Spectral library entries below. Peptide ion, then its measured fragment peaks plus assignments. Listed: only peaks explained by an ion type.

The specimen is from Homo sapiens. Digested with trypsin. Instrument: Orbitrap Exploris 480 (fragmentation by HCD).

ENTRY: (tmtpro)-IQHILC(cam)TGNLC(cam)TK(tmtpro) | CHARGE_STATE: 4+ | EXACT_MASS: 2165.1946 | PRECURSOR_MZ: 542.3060
110.071, 71 <imm(H)> | 159.076, 3 <int(TG)> | 172.071, 3 <int(GN)> | 228.134, 2 <int(NL)>
234.091, 5 <int(C(cam)T-CO)> | 246.127, 2 <int(LC(cam)-CO)> | 251.150, 2 <int(HI)> | 262.085, 6 <int(C(cam)T)>
273.119, 3 <int(TGN)> | 274.122, 8 <int(LC(cam))> | 276.687, 5 <y2²⁺> | 305.214, 19 <cleaved tag>
342.211, 100 <b3²⁺> | 356.703, 3 <y3²⁺> | 387.205, 2 <int(ILC(cam))> | 390.303, 5 <a1>
398.753, 60 <b4²⁺> | 418.298, 21 <b1> | 433.149, 7 <int(C(cam)TGN)> | 451.320, 58 <y1>
455.295, 42 <b5²⁺> | 534.357, 3 <y2-H2O> | 535.310, 16 <b6²⁺> | 546.357, 61 <b2>
552.367, 57 <y2> | 576.829, 8 <b7-H2O²⁺> | 585.835, 2 <b7²⁺> | 605.340, 7 <b8-H2O²⁺>
614.346, 7 <b8²⁺> | 655.421, 8 <a3> | 671.366, 14 <b9²⁺> | 683.415, 50 <b3>
712.398, 15 <y3> | 727.909, 3 <b10²⁺> | 768.505, 5 <a4> | 796.499, 16 <b4>
909.583, 10 <b5>
Match probability: 0.99

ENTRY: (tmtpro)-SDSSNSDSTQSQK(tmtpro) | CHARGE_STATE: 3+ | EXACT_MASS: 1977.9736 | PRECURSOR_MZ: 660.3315
281.680, 8 <y2-NH3²⁺> | 305.214, 50 <cleaved tag> | 388.733, 10 <y4-H2O²⁺> | 392.246, 16 <b1>
451.320, 100 <y1> | 507.274, 45 <b2> | 561.368, 8 <y2-H2O> | 562.350, 25 <y2-NH3>
576.294, 13 <b3-H2O> | 579.377, 37 <y2> | 594.304, 47 <b3> | 649.385, 8 <y3-NH3>
653.341, 7 <a4> | 663.326, 32 <b4-H2O> | 666.409, 90 <y3> | 681.337, 56 <b4>
767.385, 8 <a5> | 777.371, 6 <b5-H2O> | 777.443, 19 <y4-NH3> | 794.467, 8 <y4>
795.381, 28 <b5> | 882.412, 17 <b6> | 997.435, 26 <b7> | 1066.464, 7 <b8-H2O>
1084.468, 8 <b8>
Match probability: 0.99